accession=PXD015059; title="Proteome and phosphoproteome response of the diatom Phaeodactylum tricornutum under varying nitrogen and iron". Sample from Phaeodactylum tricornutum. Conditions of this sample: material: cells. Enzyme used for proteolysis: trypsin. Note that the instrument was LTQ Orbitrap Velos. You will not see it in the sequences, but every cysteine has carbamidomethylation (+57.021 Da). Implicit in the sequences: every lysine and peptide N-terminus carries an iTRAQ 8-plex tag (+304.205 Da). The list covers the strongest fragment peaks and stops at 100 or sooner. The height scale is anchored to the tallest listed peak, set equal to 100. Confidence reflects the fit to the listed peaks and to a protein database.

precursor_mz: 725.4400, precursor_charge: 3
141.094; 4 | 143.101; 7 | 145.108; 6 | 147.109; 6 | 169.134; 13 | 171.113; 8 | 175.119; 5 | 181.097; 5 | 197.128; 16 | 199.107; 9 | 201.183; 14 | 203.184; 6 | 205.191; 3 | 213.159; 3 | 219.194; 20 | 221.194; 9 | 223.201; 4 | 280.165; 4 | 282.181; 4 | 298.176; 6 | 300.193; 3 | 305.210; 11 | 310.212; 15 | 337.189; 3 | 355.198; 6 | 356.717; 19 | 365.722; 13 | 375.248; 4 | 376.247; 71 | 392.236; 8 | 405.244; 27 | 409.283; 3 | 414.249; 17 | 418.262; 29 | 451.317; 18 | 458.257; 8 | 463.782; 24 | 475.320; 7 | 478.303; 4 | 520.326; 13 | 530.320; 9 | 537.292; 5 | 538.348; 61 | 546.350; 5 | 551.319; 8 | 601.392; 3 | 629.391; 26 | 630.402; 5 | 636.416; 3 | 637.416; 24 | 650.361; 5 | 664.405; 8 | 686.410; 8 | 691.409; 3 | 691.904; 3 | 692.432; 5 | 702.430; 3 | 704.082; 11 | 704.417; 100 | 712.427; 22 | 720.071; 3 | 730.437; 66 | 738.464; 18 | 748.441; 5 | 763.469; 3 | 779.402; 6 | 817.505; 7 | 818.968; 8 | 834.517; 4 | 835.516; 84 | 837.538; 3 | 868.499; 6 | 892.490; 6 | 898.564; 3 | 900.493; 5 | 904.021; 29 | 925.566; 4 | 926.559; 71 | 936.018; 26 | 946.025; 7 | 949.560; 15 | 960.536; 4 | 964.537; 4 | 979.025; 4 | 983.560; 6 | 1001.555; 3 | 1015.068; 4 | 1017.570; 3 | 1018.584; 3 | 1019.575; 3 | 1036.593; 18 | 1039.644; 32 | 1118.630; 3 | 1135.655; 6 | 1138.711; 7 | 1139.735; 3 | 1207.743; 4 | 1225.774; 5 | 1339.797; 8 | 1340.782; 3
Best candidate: APGVTPVIVSNPTVSK 0.99
Modifications: only the fixed ones
Elemental formula: C84[13C]14H168N24[15N]2O28
Calculated mass: 2173.2932 Da
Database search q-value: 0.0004
Source protein: Gfo/Idh/MocA-like oxidoreductase N-terminal domain-containing protein (PTTT1_LOCUS8207, A0A8J9SPY9)
Location: 33-48
Neutral mass: 2173.298 Da
Peaks accounted for: 451.317 -> y1; 538.348 -> y2; 637.416 -> y3; 738.464 -> y4; 835.516 -> y5; 418.262 -> y5^2; 949.560 -> y6; 1036.593 -> y7; 1135.655 -> y8; 376.247 -> b1; 530.320 -> b3; 629.391 -> b4; 730.437 -> b5; 926.559 -> b7; 1039.644 -> b8; 1138.711 -> b9; 1339.797 -> b11; 817.505 -> y5-18; 1018.584 -> y7-18; 1118.630 -> y8-17; 712.427 -> b5-18; 601.392 -> a4; 898.564 -> a7; 169.134 -> PV-28 internal; 171.113 -> TP-28 internal; 181.097 -> TP-18 internal; 197.128 -> PV internal; 199.107 -> TP internal; 213.159 -> VI internal; 280.165 -> VTP-18 internal; 282.181 -> IVS-18 internal; 298.176 -> VTP internal; 300.193 -> IVS internal; 310.212 -> PVI internal; 355.198 -> PGVT internal; 409.283 -> PVIV internal; 551.319 -> PGVTPV internal; 305.210 -> whole tag